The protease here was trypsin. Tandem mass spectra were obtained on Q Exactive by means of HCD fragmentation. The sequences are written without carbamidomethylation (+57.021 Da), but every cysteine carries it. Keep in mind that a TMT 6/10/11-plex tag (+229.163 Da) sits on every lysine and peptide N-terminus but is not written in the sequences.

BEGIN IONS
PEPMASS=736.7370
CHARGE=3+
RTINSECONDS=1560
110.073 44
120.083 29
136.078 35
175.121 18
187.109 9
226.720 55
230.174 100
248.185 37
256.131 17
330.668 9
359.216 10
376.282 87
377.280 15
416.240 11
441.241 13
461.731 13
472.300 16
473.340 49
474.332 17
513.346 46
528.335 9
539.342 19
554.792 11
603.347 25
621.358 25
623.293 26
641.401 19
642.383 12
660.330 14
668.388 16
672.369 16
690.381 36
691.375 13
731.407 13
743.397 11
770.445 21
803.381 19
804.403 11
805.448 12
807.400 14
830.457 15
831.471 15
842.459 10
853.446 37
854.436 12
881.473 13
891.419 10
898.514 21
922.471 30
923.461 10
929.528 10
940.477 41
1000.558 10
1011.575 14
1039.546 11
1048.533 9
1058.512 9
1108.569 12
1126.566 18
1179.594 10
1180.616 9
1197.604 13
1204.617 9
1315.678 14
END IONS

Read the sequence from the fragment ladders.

Precursor record: m/z 736.7370 | charge 3+ | neutral mass 2207.189 Da.

From a start of water plus a proton (19.018), the y ions read from the C-terminal end:
y1 376.282: +357.264 = K(+229.16)
y2 513.346: +137.064 = H
y3 641.401: +128.055 = Q
y4 770.445: +129.044 = E
y5 898.514: +128.069 = Q
Between the last y ion and the whole peptide (MH+): 1309.68 = an unassigned stretch

With a proton (1.007) as the starting point, the b ladder from the N-terminus reads:
b1 359.216: +358.209 = E with the terminal +229.16
b2 472.300: +113.084 = L/I
b3 603.347: +131.047 = M
b4 690.381: +87.034 = S
b5 853.446: +163.065 = Y
b6 940.477: +87.031 = S
b7 1039.546: +99.069 = V
b8 1126.566: +87.020 = S
b9 1197.604: +71.038 = A

Joining the ladders at b 1197.604 and y 898.514: 113.09 = L/I

ELMSYSVSAIQEQHK matches; calculated mass 2207.166 Da. The mass differences alone cannot distinguish L from I.

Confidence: firm, 99%
Interpreted peaks:
376.282 y1+
513.346 y2+
641.401 y3+
770.445 y4+
898.514 y5+
1011.575 y6+
359.216 b1+
472.300 b2+
603.347 b3+
690.381 b4+
853.446 b5+
940.477 b6+
1039.546 b7+
1126.566 b8+
1197.604 b9+
881.473 y5-NH3+
441.241 y5-NH3++
672.369 b4-H2O+
922.471 b6-H2O+
1108.569 b8-H2O+
1179.594 b9-H2O+
187.109 int. SV
110.073 imm. H
136.078 imm. Y
230.174 whole tag
377.280 y1+ isotope
691.375 b4+ isotope
854.436 b5+ isotope
923.461 b6-H2O+ isotope
1180.616 b9-H2O+ isotope